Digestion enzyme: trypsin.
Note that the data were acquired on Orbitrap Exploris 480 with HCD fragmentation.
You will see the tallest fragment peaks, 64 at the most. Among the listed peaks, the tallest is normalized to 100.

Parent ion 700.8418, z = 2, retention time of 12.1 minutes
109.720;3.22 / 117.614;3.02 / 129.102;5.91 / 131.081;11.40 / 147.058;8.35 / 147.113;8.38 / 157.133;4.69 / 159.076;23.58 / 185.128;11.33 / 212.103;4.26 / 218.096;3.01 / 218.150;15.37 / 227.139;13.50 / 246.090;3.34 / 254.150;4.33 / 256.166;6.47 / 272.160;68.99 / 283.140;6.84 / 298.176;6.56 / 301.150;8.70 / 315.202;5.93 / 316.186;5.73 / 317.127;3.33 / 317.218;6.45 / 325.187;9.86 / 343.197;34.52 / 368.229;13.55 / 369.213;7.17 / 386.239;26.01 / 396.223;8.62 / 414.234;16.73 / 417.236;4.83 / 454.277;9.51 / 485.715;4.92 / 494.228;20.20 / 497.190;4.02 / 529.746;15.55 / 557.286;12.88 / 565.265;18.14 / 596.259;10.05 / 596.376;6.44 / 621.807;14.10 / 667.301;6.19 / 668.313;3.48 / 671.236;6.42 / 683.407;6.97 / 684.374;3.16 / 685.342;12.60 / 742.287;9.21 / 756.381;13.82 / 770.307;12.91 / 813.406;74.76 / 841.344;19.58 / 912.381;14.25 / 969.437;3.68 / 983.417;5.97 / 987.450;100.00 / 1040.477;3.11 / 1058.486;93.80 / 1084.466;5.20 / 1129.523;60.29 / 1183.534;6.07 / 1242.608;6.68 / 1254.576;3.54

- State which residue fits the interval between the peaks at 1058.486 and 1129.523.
  A residue mass of 71.037, that of alanine (A), matches the observed gap of 71.037.

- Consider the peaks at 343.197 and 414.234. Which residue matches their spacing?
  The two peaks differ by 71.037; this matches alanine (A), residue mass 71.037.

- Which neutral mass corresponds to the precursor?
  Result 1399.669 Da; calc: (m/z − 1.00728) × 2.

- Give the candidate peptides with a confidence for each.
  SALAAC(+71.04)GAQCHVAK
Reliability: 90%

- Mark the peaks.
  129.102 -> y1-H2O; 131.081 -> a2; 147.113 -> y1; 157.133 -> AL-CO internal; 159.076 -> b2; 185.128 -> AL internal; 218.096 -> AC(+71.04)-CO internal; 218.150 -> y2; 246.090 -> AC(+71.04) internal; 254.150 -> b3-H2O; 256.166 -> ALA internal; 272.160 -> b3; 315.202 -> a4; 317.127 -> AAC(+71.04) internal; 317.218 -> y3; 325.187 -> b4-H2O; 343.197 -> b4; 386.239 -> a5; 396.223 -> b5-H2O; 414.234 -> b5; 454.277 -> y4; 485.715 -> y9-NH3^2+; 494.228 -> y9^2+; 529.746 -> y10^2+; 557.286 -> y5; 565.265 -> y11^2+; 621.807 -> y12^2+; 668.313 -> y6-NH3; 685.342 -> y6; 756.381 -> y7; 813.406 -> y8; 987.450 -> y9; 1058.486 -> y10; 1084.466 -> b11; 1129.523 -> y11; 1183.534 -> b12; 1242.608 -> y12; 1254.576 -> b13

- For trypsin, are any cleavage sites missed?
  None present.